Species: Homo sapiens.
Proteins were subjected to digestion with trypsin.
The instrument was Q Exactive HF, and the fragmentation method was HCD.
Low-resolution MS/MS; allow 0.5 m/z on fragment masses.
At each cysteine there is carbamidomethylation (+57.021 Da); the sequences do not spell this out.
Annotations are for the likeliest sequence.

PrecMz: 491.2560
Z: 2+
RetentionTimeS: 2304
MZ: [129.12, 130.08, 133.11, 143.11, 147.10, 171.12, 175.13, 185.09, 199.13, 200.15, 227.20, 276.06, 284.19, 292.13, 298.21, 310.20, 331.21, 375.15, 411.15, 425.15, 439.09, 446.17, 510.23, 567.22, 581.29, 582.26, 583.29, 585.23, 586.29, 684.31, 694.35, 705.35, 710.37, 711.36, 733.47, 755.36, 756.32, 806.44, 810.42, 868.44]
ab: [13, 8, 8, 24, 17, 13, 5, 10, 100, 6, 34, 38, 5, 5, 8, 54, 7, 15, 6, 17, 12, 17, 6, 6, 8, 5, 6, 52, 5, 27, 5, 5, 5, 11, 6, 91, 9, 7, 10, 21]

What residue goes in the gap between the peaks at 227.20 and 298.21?
The peaks are 71.01 apart, matching alanine (A) with residue mass 71.04.

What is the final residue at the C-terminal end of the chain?
K, that is, lysine.

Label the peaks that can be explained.
147.10 is y_1; 310.20 is y_2; 425.15 is y_3; 585.23 is y_4; 684.31 is y_5; 755.36 is y_6; 868.44 is y_7; 227.20 is b_2; 298.21 is b_3; 129.12 is y_1-18; 292.13 is y_2-18; 567.22 is y_4-18; 284.19 is y_4-18(2+); 199.13 is a_2; 586.29 is y_4+i; 756.32 is y_6+i

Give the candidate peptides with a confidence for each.
LLAVCDYK
How sure: 99%

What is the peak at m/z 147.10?
The signal at m/z 147.10 is annotated y_1: the last residue (K), charge 1+.

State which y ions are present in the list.
y1, y2, y3, y4, y5, y6 and y7.